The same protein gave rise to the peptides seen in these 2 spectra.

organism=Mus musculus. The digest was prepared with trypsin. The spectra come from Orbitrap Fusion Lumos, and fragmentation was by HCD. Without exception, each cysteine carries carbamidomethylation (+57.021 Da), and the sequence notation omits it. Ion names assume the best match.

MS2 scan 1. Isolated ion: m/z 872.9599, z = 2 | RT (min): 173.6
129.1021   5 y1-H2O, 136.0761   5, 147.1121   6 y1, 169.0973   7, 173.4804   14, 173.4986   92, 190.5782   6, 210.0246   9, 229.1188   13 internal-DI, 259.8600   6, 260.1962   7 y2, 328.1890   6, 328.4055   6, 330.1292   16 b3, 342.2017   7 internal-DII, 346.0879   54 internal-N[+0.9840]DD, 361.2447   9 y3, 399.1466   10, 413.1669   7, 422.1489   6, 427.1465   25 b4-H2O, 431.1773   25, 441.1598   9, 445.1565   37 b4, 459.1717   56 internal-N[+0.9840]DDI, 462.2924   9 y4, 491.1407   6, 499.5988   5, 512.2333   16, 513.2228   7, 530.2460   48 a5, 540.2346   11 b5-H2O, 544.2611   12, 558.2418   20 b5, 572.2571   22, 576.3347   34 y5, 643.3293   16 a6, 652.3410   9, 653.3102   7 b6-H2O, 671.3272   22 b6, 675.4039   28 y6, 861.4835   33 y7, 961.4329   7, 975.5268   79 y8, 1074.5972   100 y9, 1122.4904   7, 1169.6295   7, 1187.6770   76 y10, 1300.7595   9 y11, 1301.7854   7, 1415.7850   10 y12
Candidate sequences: {"VN[+0.9840]DDIIVNWVNTTLK": 0.98}

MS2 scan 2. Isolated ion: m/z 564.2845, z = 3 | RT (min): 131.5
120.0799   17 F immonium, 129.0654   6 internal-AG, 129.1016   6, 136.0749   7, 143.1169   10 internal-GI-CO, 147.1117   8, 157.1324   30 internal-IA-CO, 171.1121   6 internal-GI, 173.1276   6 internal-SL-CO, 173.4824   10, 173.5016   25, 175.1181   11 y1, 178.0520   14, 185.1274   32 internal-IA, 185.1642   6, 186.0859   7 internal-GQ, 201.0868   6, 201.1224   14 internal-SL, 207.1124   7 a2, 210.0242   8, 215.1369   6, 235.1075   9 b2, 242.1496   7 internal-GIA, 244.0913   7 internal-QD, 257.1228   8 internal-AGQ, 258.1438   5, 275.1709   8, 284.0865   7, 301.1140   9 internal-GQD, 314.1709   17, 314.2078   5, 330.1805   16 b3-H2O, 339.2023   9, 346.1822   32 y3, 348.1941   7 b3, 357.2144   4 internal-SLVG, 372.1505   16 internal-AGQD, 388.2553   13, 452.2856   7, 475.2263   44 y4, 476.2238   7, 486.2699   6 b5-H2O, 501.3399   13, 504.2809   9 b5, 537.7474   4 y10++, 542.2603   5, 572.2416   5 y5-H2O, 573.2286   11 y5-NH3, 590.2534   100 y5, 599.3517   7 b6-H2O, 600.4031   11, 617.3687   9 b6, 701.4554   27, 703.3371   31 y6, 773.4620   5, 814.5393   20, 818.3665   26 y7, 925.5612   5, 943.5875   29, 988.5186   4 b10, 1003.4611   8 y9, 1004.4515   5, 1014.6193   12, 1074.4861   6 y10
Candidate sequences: {"FSLVGIAGQDLN[+0.9840]EGNR": 0.99}

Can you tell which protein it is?
Plastin-2 (Lcp1, Q61233).

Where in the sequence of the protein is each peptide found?
FSLVGIAGQDLNEGNR (473-488), VNDDIIVNWVNTTLK (516-530).

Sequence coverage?
The peptides include 31 of the 627 residues of the protein (5%).